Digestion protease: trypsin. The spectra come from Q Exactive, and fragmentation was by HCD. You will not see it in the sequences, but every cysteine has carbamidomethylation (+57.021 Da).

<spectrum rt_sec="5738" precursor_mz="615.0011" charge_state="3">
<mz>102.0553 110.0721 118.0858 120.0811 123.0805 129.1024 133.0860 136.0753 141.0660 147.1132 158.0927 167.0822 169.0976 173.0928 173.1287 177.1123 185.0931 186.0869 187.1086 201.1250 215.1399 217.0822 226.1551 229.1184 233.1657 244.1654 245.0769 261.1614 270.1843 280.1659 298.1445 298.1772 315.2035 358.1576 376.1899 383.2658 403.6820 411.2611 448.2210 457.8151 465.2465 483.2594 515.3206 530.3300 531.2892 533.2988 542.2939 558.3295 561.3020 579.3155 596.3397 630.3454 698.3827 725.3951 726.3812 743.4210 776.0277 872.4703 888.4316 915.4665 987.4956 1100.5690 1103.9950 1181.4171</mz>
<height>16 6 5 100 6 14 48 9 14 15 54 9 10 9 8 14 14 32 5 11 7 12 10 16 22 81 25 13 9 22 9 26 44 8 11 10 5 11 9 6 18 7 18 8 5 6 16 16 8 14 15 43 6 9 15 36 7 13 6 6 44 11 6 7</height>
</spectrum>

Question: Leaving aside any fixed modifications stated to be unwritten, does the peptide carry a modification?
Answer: No, none.

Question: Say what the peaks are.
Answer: 102.06 (E immonium), 120.08 (F immonium), 129.10 (y1-18), 147.11 (y1), 158.09 (a2), 167.08 (PS-18 internal), 169.10 (AP internal), 173.13 (SI-28 internal), 185.09 (PS internal), 186.09 (b2), 201.13 (SI internal), 217.08 (DE-28 internal), 226.16 (y2-18), 229.12 (ID internal), 233.17 (IF-28 internal), 244.17 (y2), 245.08 (DE internal), 261.16 (IF internal), 298.18 (y3-17), 315.20 (y3), 376.19 (FID internal), 411.26 (y4-17), 465.25 (b5-18), 483.26 (b5), 515.32 (y5), 558.33 (PSIIF internal), 579.32 (b6-17), 596.34 (b6), 630.35 (y6), 725.40 (b7-18), 726.38 (b7-17), 743.42 (b7), 872.47 (y8), 987.50 (y9), 1100.57 (b10)

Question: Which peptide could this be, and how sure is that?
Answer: NAPSIIFIDEIDSIAPK (confident)

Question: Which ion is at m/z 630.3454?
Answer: You are looking at y6 at m/z 630.3454, which corresponds to the last 6 residues (DSIAPK), charge 1+.

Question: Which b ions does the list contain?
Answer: b2, b5, b6, b7 and b10.